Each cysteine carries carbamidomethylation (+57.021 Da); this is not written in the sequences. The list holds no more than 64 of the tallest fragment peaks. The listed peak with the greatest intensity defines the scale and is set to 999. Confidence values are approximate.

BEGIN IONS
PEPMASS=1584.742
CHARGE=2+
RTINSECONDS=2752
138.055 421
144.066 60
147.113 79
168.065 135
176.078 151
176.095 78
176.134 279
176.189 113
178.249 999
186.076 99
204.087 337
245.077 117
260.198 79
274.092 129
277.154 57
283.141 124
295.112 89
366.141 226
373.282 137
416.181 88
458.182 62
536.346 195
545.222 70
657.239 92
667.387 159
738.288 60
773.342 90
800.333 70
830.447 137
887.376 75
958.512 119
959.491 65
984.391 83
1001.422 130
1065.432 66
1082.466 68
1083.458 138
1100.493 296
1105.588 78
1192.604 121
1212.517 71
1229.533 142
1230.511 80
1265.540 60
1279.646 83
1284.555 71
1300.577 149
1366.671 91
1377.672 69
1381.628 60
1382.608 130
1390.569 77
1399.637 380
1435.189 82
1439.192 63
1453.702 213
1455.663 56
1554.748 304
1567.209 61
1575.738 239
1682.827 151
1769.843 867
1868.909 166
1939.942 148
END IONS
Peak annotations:
147.113 y1
245.077 int. DE
260.198 y2
277.154 int. YL
283.141 b3-H2O
295.112 int. YM
373.282 y3
416.181 b4
536.346 y4
545.222 b5
667.387 y5
773.342 b7
830.447 y6
887.376 b8
958.512 y7
984.391 b9-NH3
1001.422 b9
1082.466 b10-H2O
1083.458 b10-NH3
1100.493 b10
1105.588 y8
1192.604 y9
1212.517 b11-NH3
1229.533 b11
1279.646 y10
1300.577 b12
1366.671 y11
1381.628 b13-H2O
1382.608 b13-NH3
1399.637 b13
1453.702 y12
1554.748 y13
1575.738 precursor-H2O++
1682.827 y14
1769.843 y15
1868.909 y16
1939.942 y17
Peptide: NSVDELN[Deamidated]NNVEAVSQTSSSSFQYMYLLK
Posterior probability: 0.85
Next best: NSVDELNN[Deamidated]NVEAVSQTSSSSFQYMYLLK [0.10]
Modifications: deamidation on N7
Chemical formula: C136H210N34O51S
Bond coverage: 23 of 27
From protein: Fibrinogen beta chain (FGB, P02675)
Location: 125-152
Order not fixed by the main ion series: N1-D4, L6-N7

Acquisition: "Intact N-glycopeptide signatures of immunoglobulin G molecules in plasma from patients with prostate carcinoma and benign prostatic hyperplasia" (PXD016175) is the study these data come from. organism=Homo sapiens. Sample details: material: blood plasma, purified IgG; clinical group: prostate carcinoma; extract: HILIC N-glycopeptide enrichment. Proteins were subjected to digestion with trypsin. Instrument: Orbitrap Fusion Lumos; fragmentation: HCD.